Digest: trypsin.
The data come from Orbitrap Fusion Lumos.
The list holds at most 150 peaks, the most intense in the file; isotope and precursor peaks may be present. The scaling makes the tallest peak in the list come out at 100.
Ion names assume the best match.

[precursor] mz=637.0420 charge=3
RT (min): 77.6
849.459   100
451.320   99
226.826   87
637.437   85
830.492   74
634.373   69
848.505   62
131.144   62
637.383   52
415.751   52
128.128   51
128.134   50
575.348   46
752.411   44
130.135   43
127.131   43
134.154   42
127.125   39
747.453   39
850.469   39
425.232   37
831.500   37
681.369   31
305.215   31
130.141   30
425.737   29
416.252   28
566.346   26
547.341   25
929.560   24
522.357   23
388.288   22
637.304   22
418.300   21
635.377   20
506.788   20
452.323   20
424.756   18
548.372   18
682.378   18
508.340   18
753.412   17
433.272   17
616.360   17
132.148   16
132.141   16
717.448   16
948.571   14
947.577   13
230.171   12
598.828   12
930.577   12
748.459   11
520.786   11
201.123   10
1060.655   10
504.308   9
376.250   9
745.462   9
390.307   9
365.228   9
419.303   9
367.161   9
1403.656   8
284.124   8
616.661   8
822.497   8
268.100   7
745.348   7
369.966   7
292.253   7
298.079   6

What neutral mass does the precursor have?
1908.104 Da [(m/z − 1.00728) × 3].

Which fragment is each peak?
reporter ion 127.125
reporter ion 127.131
reporter ion 128.128
reporter ion 128.134
reporter ion 130.135
reporter ion 130.141
reporter ion 131.144
reporter ion 132.141
reporter ion 132.148
reporter ion 134.154
internal SI 201.123
internal PAD 284.124
tag ion 305.215
a1 390.307
b1 418.300
b1 iso1 419.303
y5 2+ 425.232
y5 2+ iso1 425.737
y1 451.320
y1 iso1 452.323
b2 547.341
y2 566.346
b3-H2O 616.360
b3 634.373
b3 iso1 635.377
y3 681.369
y3 iso1 682.378
b4 747.453
b4 iso1 748.459
y4 752.411
y4 iso1 753.412
b5-H2O 830.492
b5-H2O iso1 831.500
b5 848.505
y5 849.459
y5 iso1 850.469
b6-H2O 929.560
b6 947.577
b7 1060.655

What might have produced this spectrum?
[+304.2071]-LESITVLPADDK[+304.2071]
Probability correct: 99%

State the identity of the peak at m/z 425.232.
The ion at m/z 425.232 is y5 2+, corresponding to the last 5 residues (PADDK), charge 2+.